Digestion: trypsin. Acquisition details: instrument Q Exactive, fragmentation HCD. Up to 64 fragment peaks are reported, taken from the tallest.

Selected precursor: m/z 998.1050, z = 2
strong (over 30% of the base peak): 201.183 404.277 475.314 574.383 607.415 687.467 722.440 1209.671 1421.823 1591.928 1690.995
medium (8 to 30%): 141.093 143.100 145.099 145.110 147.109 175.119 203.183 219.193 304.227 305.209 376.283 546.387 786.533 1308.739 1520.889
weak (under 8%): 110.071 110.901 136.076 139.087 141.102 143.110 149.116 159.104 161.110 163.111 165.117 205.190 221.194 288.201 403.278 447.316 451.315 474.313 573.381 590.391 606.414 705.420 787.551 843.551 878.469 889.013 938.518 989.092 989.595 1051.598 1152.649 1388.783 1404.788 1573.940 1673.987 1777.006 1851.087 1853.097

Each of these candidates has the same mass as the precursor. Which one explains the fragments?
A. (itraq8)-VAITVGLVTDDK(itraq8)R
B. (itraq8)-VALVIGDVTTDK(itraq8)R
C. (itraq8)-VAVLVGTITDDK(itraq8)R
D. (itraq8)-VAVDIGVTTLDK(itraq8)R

C, sequence (itraq8)-VAVLVGTITDDK(itraq8)R. Count the b and y ions that match: 9 for A, 10 for B, 18 for C and 10 for D.

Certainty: 0.99
Assignments: y1 (175.119); cleaved tag (305.209); a1 (376.283); b1 (404.277); a2 (447.316); b2 (475.314); a3 (546.387); b3 (574.383); y2-NH3 (590.391); y2 (607.415); b4 (687.467); y3-NH3 (705.420); y3 (722.440); b5 (786.533); b6 (843.551); y5 (938.518); precursor-H2O++ (989.092); precursor-NH3++ (989.595); y6 (1051.598); y7 (1152.649); y8 (1209.671); y9 (1308.739); b11 (1388.783); y10-NH3 (1404.788); y10 (1421.823); y11 (1520.889); y12 (1591.928)